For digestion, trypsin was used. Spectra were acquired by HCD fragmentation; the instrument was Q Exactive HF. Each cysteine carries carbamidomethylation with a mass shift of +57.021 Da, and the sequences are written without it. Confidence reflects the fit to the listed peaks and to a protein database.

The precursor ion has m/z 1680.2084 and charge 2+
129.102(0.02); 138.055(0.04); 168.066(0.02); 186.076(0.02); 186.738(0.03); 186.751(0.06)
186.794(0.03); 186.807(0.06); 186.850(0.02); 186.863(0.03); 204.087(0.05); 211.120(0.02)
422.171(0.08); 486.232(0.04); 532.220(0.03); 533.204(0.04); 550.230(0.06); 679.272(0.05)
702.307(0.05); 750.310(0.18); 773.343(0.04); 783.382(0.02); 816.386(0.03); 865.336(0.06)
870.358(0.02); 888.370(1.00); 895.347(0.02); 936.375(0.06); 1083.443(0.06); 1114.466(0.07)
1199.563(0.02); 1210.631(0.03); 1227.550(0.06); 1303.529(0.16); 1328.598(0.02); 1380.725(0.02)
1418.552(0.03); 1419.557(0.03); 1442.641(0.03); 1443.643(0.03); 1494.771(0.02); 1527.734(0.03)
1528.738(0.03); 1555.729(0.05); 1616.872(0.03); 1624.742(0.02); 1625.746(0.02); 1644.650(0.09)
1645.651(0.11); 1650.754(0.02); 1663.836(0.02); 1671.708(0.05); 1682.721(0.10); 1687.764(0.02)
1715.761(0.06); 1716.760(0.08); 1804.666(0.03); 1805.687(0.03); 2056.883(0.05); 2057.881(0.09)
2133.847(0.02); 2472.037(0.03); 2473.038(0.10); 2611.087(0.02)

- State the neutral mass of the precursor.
  (m/z − 1.00728) × 2 = 3358.402 Da.

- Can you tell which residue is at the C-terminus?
  K (lysine).

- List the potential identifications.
  * AREESEADPEITNLCPEDGYFADAEQCDK, high

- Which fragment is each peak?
  422.17 is y3+ | 550.23 is y4+ | 679.27 is y5+ | 750.31 is y6+ | 865.34 is y7+ | 936.38 is y8+ | 1083.44 is y9+ | 1303.53 is y11+ | 1418.55 is y12+ | 1644.65 is y14+ | 1804.67 is y15+ | 2472.04 is y21+ | 486.23 is b4+ | 702.31 is b6+ | 773.34 is b7+ | 888.37 is b8+ | 1114.47 is b10+ | 1227.55 is b11+ | 1328.60 is b12+ | 1442.64 is b13+ | 1555.73 is b14+ | 1715.76 is b15+ | 2056.88 is b18+ | 129.10 is y1-H2O+ | 532.22 is y4-H2O+ | 533.20 is y4-NH3+ | 211.12 is b2-NH3+ | 870.36 is b8-H2O+ | 1199.56 is a11+ | 1527.73 is a14+ | 1687.76 is a15+ | 1419.56 is y12+ isotope | 1443.64 is b13+ isotope | 1528.74 is a14+ isotope | 1645.65 is y14+ isotope | 1716.76 is b15+ isotope | 2057.88 is b18+ isotope

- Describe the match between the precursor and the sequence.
  theoretical_mz=1680.2012; error=+4.3 ppm.

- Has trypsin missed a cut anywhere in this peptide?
  1 skipped, after R2.